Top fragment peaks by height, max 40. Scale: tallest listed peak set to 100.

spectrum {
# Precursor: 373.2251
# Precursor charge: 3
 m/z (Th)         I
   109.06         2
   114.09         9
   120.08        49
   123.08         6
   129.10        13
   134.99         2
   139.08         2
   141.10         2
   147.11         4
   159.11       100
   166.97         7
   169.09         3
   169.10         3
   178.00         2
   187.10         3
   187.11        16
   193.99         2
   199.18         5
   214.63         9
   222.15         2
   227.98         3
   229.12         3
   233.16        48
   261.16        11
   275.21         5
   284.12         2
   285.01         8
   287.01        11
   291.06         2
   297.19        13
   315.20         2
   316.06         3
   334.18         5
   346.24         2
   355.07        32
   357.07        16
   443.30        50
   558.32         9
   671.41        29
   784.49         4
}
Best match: SVFIIDPAKK [high]
Mods: none
Monoisotopic mass: 1116.6543 Da
Error: -0.7 ppm
Explained intensity: 74%
Precursor neutral mass: 1116.653 Da
Order not shown by the fragments: S1-V2
Peak assignments: 120.08 [imm. F] | 129.10 [y_1-H2O+] | 147.11 [y_1+] | 159.11 [a_2+] | 169.10 [b_2-H2O+] | 187.11 [b_2+] | 222.15 [y_4++] | 229.12 [int(ID)] | 233.16 [int(FI-CO)] | 261.16 [int(FI)] | 275.21 [y_2+] | 284.12 [int(DPA)] | 297.19 [int(PAK)] | 334.18 [b_3+] | 346.24 [y_3+] | 443.30 [y_4+] | 558.32 [y_5+] | 671.41 [y_6+] | 784.49 [y_7+]

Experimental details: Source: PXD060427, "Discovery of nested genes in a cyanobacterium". Sample from Synechocystis sp. PCC 6803. Sample details: strain: PCC 6803 wild type; material: cells; genotype: wild type carrying rhamnose-inducible FLAG-tagged protein plasmid; medium: CD medium, high-density cultivation; time: 24 h after rhamnose induction; extract: anti-FLAG co-immunoprecipitation eluate. For digestion, trypsin was used. Measured on Q Exactive HF. Fragments with a clear isotope pattern were recalculated as singly charged ions.